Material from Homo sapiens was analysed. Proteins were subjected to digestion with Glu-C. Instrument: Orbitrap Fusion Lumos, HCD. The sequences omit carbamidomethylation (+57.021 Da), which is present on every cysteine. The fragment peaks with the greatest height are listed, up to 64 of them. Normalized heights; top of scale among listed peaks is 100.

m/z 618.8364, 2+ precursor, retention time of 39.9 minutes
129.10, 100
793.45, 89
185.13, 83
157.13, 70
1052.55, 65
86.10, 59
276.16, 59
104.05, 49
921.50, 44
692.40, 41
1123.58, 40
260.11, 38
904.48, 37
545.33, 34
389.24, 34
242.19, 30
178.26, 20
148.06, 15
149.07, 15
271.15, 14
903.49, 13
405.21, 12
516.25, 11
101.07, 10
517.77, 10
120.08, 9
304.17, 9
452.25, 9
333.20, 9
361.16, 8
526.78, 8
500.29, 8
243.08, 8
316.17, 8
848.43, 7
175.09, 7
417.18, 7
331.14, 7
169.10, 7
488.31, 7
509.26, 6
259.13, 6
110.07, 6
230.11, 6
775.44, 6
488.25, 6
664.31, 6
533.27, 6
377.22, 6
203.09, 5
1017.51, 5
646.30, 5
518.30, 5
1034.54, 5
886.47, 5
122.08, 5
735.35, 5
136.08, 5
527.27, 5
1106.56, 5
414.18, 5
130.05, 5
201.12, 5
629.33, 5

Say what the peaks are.
793.45 = y(7), 185.13 = b(2), 157.13 = a(2), 1052.55 = y(9), 86.10 = immonium L/I, 276.16 = y(2), 104.05 = immonium M, 921.50 = y(8), 692.40 = y(6), 1123.58 = y(10), 260.11 = MQ internal, 904.48 = y(8)-NH3, 545.33 = y(5), 389.24 = y(3), 242.19 = LK internal, 148.06 = y(1), 903.49 = y(8)-H2O, 405.21 = TFGV internal, 101.07 = immonium Q, 517.77 = y(9)-H2O(2+), 120.08 = immonium F, 304.17 = FGV internal, 452.25 = y(8)-H2O(2+), 361.16 = MQT internal, 526.78 = y(9)(2+), 316.17 = b(3), 848.43 = b(8), 175.09 = AM-CO internal, 331.14 = AMQ internal, 488.31 = y(4), 259.13 = y(2)-NH3, 230.11 = QT internal, 775.44 = y(7)-H2O, 203.09 = AM internal, 1034.54 = y(9)-H2O, 527.27 = b(5)-H2O, 1106.56 = y(10)-NH3, 130.05 = y(1)-H2O

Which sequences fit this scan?
LAMQTFGVLKE - 99%

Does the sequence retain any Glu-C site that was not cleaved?
No, none.

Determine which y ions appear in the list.
y1, y2, y3, y4, y5, y6, y7, y8, y9 and y10.

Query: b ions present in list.
b2, b3 and b8.

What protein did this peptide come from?
ATP-dependent RNA helicase DDX18 (DDX18, Q9NVP1), residues 263 to 273.